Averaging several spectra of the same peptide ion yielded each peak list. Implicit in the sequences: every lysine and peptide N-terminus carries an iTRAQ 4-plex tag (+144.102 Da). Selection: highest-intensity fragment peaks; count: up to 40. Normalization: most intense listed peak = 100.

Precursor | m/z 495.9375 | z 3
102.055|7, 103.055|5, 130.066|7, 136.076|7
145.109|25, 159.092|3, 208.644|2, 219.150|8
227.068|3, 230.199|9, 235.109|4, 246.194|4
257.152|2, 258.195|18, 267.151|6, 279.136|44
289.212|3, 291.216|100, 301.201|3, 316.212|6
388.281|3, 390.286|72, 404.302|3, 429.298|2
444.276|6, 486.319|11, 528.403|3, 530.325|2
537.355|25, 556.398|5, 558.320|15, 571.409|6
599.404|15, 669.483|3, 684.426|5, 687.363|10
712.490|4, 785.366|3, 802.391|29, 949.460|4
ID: IWNEDFFVK
Confidence: 0.99
Next best: none in contention
Mods: only the fixed ones | Bonds covered: 8 of 8 | Order not shown by the fragments: none
Labelled peaks: y1 (291.216), y2 (390.286), y3 (537.355), y4 (684.426), b1 (258.195), b2 (444.276), b3 (558.320), b4 (687.363), b5 (802.391), b6 (949.460), b5-NH3 (785.366), a1 (230.199), a3 (530.325), E immonium (102.055), W immonium (159.092), intact tag (145.109)

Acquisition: The sample derives from Plasmodium falciparum. The experiment used HCD for fragmentation.